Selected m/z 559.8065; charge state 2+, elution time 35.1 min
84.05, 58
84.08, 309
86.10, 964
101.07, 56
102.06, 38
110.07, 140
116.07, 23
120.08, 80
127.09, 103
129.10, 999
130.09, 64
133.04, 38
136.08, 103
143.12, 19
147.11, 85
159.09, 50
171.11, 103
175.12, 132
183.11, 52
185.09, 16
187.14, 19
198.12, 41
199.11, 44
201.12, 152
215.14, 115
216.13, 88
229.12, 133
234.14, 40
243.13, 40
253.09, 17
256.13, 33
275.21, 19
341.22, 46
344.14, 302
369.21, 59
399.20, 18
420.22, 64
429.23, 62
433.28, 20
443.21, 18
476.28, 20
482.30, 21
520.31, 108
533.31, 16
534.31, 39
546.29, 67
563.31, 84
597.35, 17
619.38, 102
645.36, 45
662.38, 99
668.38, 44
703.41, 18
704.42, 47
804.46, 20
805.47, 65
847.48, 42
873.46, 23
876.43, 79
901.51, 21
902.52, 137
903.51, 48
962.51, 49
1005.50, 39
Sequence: IDDIVSGTK[Carbamyl]K
Confidence in the match: low
Explained peaks:
* 84.08 = imm K-NH3
* 86.10 = imm L/I
* 129.10 = y1-H2O
* 130.09 = y1-NH3
* 147.11 = y1
* 201.12 = a2
* 229.12 = b2
* 344.14 = b3
* 443.21 = internal DDIV
* 476.28 = y4
* 546.29 = y5-NH3
* 563.31 = y5
* 645.36 = y6-NH3
* 662.38 = y6
* 873.46 = y8-NH3

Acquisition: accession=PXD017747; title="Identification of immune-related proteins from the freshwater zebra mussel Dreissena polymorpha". This sample is of Dreissena polymorpha origin. Protease for the digest: trypsin. MS/MS acquired on Q Exactive HF.